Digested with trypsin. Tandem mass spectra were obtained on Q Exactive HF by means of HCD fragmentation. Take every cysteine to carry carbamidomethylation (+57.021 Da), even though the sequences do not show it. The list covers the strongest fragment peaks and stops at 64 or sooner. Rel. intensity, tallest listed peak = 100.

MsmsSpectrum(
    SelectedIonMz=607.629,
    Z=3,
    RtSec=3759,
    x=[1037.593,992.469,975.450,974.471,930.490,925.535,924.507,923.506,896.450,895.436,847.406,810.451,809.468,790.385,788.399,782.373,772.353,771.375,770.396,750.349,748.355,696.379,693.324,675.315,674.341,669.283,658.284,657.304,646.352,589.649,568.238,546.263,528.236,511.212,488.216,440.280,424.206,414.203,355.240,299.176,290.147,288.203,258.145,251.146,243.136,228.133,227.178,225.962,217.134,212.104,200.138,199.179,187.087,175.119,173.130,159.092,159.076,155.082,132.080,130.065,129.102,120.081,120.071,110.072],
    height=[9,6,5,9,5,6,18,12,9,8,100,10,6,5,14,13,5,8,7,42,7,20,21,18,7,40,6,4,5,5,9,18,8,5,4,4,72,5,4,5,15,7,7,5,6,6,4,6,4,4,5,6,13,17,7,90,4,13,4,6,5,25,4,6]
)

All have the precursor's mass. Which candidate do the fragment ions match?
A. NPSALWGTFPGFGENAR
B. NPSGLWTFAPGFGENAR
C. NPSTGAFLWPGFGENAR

C (NPSTGAFLWPGFGENAR).

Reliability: 99%
Interpreted peaks: y8 = 847.406, immonium W = 159.092, y8++ = 424.206, y7 = 750.349, immonium F = 120.081, y6 = 693.324, b7 = 675.315, y5 = 546.263, y1 = 175.119, b8 = 788.399, int(PG) = 155.082, b9 = 974.471, b6 = 528.236, b8-NH3 = 771.375, b8-H2O = 770.396, b7-NH3 = 658.284, b6-NH3 = 511.212, b2 = 212.104, int(PGFGE) = 488.216, b7-H2O = 657.304, int(TG) = 159.076
Probable second peptide in the scan: FGHLGLAINLITYDDR, 3+, precursor 606.66. Ions: y2 = 290.147, y4 = 568.238, y5 = 669.283, b7 = 696.379, b8 = 809.468, b9 = 923.506